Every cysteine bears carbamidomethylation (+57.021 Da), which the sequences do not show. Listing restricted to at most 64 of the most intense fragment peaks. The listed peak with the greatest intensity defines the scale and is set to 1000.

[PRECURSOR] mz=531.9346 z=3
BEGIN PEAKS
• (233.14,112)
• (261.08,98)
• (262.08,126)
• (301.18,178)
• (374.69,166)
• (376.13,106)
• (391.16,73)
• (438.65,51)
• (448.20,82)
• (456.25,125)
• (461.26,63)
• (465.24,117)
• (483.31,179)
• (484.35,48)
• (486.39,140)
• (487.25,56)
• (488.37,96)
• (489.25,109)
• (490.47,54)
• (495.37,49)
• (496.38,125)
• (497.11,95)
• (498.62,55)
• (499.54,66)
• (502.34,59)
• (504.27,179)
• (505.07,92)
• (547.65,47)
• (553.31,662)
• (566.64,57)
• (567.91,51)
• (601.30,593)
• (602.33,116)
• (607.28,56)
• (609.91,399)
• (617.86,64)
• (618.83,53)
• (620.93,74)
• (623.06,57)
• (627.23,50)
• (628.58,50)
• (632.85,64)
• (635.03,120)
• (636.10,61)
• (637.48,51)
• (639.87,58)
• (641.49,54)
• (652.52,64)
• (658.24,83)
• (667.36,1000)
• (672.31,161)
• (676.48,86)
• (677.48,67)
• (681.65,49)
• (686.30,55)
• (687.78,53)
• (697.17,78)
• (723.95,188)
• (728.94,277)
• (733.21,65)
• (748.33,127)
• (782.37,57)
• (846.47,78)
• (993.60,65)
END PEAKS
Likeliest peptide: M(ox)LDIGGDKFPLESR
Est. probability: 99%
Other contenders: none
Modified residues: oxidation on M1
Elemental formula: C69H112N18O23S
Calculated mass: 1592.7868 Da
Mass error: -3.1 ppm
Explained intensity: 58%
Bond coverage: 11 of 13
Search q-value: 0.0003
Observed mass: 1592.782 Da
Ions assigned: {"y2": 262.08, "y3": 391.16, "y4": 504.27, "y5": 601.30, "y5++": 301.18, "y6": 748.33, "y6++": 374.69, "y7++": 438.65, "y8++": 496.38, "y10++": 553.31, "y11++": 609.91, "y12++": 667.36, "y13++": 723.95, "b2": 261.08, "b3": 376.13, "b4": 489.25, "b8": 846.47, "b9++": 497.11, "b9-H2O++": 488.37, "a2": 233.14, "a4": 461.26}

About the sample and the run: The study's record names Mus musculus and Rattus norvegicus. Conditions of this sample: material: brain membrane fraction; treatment: affinity purification with anti-TAFA2; method: Orbitrap Elite, CID top10. Protein cleavage by trypsin. Fragmentation = CID. Low-resolution MS/MS; allow 0.5 m/z on fragment masses.